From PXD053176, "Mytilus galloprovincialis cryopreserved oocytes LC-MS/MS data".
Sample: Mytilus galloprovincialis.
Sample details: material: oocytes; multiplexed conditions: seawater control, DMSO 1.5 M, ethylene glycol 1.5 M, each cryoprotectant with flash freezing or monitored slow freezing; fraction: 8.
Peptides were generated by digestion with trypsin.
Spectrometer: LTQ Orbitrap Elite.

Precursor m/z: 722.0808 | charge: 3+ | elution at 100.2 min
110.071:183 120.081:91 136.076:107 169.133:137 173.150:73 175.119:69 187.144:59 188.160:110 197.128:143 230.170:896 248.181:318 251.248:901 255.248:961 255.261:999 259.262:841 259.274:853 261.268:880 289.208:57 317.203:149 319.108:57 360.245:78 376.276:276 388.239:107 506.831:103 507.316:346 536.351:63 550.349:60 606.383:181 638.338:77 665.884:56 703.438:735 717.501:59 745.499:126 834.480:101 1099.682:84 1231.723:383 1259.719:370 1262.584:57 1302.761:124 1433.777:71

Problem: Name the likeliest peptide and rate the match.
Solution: [+229.1629]-SAK[+229.1629]PVASC[+57.0215]AMPVMK[+229.1629] [99%]

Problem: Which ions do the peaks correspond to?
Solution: 230.170 = tag ion; 289.208 = a1+; 317.203 = b1+; 319.108 = int ASC[+57.0215]; 360.245 = a2+; 376.276 = y1+; 388.239 = b2+; 506.831 = b6++; 507.316 = y2+; 550.349 = b7++; 606.383 = y3+; 665.884 = b9++; 703.438 = y4+; 717.501 = a3+; 745.499 = b3+; 834.480 = y5+; 1099.682 = b7+; 1231.723 = a8+; 1259.719 = b8+

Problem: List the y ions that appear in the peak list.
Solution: y1, y2, y3, y4 and y5.

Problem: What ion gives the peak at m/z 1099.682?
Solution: m/z 1099.682: b7+, the first 7 residues (SAKPVAS), charge 1+.